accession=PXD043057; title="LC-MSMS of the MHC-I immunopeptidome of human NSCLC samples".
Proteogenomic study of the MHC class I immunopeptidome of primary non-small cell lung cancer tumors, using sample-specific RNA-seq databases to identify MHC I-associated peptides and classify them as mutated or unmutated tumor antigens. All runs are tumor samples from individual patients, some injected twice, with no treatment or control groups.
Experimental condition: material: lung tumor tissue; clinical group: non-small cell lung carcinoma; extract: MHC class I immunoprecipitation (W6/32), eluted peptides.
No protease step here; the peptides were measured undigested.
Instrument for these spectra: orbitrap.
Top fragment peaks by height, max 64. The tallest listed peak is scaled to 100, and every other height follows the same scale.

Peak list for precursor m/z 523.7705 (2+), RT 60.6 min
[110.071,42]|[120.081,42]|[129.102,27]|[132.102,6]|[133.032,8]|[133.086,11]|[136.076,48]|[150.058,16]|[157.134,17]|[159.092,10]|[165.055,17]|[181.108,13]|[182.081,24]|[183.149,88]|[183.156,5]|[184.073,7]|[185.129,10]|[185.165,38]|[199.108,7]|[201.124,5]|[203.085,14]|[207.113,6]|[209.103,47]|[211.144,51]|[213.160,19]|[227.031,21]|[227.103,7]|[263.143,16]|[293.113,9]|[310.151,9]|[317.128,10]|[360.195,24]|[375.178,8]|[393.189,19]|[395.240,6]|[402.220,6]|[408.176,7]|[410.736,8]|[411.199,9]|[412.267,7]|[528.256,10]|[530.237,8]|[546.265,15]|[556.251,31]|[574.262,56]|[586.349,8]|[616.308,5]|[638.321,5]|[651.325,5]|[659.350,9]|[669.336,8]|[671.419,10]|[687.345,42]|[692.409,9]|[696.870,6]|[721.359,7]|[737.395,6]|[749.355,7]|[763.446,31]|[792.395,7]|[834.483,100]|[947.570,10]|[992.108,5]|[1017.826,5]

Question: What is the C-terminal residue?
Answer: M (methionine).

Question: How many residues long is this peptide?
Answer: It has 9 residues.

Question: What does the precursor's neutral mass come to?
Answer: The neutral mass is 1045.526 Da, from (m/z − 1.00728) × 2.

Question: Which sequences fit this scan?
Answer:
- HATTYIPLM (confidence 0.99)

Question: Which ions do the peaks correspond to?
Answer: 110.071 = immonium H; 136.076 = immonium Y; 150.058 = y1; 181.108 = a2; 209.103 = b2; 263.143 = y2; 310.151 = b3; 360.195 = y3; 393.189 = b4-H2O; 411.199 = b4; 546.265 = a5; 556.251 = b5-H2O; 574.262 = b5; 659.350 = a6; 669.336 = b6-H2O; 687.345 = b6; 737.395 = y6

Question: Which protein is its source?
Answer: Kinectin (KTN1, Q86UP2), residues 229 to 237.

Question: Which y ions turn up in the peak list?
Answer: y1, y2, y3 and y6.

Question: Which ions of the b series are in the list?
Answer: b2, b3, b4, b5 and b6.

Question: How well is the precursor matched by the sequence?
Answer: Calculated m/z 523.7706 implies an error of -0.2 ppm.